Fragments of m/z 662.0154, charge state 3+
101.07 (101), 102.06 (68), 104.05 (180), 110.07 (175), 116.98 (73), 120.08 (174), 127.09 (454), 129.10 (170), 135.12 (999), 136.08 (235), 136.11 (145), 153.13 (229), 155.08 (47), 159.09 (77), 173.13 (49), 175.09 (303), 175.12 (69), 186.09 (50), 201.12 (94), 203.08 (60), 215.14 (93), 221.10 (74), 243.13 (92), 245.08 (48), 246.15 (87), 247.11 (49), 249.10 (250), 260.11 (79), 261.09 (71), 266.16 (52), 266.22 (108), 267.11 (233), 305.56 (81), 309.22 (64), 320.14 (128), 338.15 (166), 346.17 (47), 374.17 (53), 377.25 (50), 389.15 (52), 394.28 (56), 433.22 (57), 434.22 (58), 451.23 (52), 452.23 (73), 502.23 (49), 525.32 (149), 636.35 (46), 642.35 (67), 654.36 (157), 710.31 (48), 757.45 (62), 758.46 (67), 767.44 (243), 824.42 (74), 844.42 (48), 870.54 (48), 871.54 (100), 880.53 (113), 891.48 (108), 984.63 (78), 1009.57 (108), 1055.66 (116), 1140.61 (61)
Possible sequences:
1. AMK[Label:13C(6)]DEEK[Label:13C(6)]MEILEMQLK[Label:13C(6)] - 0.99
Modified residues: a heavy SILAC label on K3, a heavy SILAC label on K7 and a heavy SILAC label on K16
Chemical formula: C65[13C]18H144N20O28S3
Calculated monoisotopic mass: 1983.0225 Da
Mass error: +0.9 ppm
Intensity explained: 49%
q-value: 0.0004
Protein: Tropomyosin alpha-4 chain (Tpm4, Q6IRU2)
Species: Mus musculus
Measured neutral mass: 1983.024 Da
Order taken from the database: A1-M2
Peak annotations: immonium Q = 101.07 | immonium E = 102.06 | immonium M = 104.05 | y1-H2O = 135.12 | y1-NH3 = 136.11 | y1 = 153.13 | a2 = 175.09 | b2 = 203.08 | y2 = 266.22 | int MEI = 374.17 | y3-NH3 = 377.25 | int EMQ = 389.15 | y3 = 394.28 | b4-H2O = 434.22 | b4 = 452.23 | int LEMQ = 502.23 | y4 = 525.32 | y5-H2O = 636.35 | y5 = 654.36 | b6 = 710.31 | y6 = 767.44 | y13²⁺ = 824.42 | b7 = 844.42 | y7 = 880.53 | y14²⁺ = 891.48 | y8 = 1009.57 | y9 = 1140.61

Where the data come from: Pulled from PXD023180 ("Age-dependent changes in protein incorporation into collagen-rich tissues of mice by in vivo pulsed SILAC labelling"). Biological source: Mus musculus. Sample conditions: treatment: pulsed SILAC heavy lysine diet. Proteins were proteolysed with trypsin. Peptides were fragmented with HCD.